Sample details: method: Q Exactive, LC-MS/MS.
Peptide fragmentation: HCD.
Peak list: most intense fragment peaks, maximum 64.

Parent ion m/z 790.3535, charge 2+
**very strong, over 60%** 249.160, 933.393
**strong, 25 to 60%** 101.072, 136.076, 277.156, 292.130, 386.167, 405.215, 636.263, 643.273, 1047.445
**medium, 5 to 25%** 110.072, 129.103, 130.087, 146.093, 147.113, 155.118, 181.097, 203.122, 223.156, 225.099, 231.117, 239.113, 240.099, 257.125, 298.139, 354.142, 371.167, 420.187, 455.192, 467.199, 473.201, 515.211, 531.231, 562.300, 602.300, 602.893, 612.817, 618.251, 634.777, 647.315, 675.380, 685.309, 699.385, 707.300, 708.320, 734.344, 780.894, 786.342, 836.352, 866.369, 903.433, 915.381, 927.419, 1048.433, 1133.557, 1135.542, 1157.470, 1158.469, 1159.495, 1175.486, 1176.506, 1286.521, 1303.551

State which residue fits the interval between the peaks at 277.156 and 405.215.
That is a gap of 128.059, so it matches glutamine (Q) (residue mass 128.059).

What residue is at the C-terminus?
Glutamate, symbol E.

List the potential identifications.
IYQQNPEAYSHTE
Confidence in the match: 99%

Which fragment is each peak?
101.072 = imm(Q); 110.072 = imm(H); 136.076 = imm(Y); 225.099 = int SH; 239.113 = int HT; 249.160 = a2+; 257.125 = int QQ; 277.156 = b2+; 292.130 = int YQ; 298.139 = int PEA; 371.167 = int QQN; 386.167 = y3+; 405.215 = b3+; 420.187 = int YQQ; 455.192 = y4-H2O+; 467.199 = y8++; 473.201 = y4+; 515.211 = y9-H2O++; 618.251 = y5-H2O+; 636.263 = y5+; 643.273 = y11-H2O++; 647.315 = b5+; 707.300 = y6+; 708.320 = b12-NH3++; 836.352 = y7+; 915.381 = y8-H2O+; 927.419 = b8-NH3+; 933.393 = y8+; 1047.445 = y9+; 1157.470 = y10-H2O+; 1158.469 = y10-NH3+; 1175.486 = y10+; 1286.521 = y11-NH3+; 1303.551 = y11+

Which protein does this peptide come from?
Xylulose kinase (XYLB, O75191), residues 179 to 191.